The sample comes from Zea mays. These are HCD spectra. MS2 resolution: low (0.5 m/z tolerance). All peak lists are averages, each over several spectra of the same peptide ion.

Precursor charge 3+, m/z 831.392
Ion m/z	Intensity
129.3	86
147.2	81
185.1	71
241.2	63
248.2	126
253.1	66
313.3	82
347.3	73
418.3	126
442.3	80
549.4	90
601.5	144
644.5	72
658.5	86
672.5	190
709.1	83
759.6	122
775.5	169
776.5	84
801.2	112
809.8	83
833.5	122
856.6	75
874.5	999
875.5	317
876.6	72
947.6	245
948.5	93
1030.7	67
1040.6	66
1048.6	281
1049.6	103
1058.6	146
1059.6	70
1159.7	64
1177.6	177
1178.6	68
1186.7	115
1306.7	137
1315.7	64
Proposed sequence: LRSPFASDPSQEETDGPEMAVTK
Conf.: 0.99
Calculated mass: 2491.1537 Da
Share of listed intensity explained: 86%
Order not shown by the fragments: L1-F5, P9-S10, D15-G16, P17-E18
Fragment matches: {"y1-H2O": 129.3, "y1": 147.2, "y2": 248.2, "b2-NH3": 253.1, "y3": 347.3, "y4": 418.3, "y5": 549.4, "b5": 601.5, "a6": 644.5, "b12²⁺": 658.5, "b6": 672.5, "y13-H2O²⁺": 709.1, "b7": 759.6, "y7": 775.5, "y7 M+1": 776.5, "y15²⁺": 809.8, "b8-H2O": 856.6, "b8": 874.5, "b8 M+1": 875.5, "y9": 947.6, "y9 M+1": 948.5, "b10-H2O": 1040.6, "y10": 1048.6, "y10 M+1": 1049.6, "b10": 1058.6, "y11-H2O": 1159.7, "y11": 1177.6, "y11 M+1": 1178.6, "b11": 1186.7, "y12": 1306.7, "b12": 1315.7}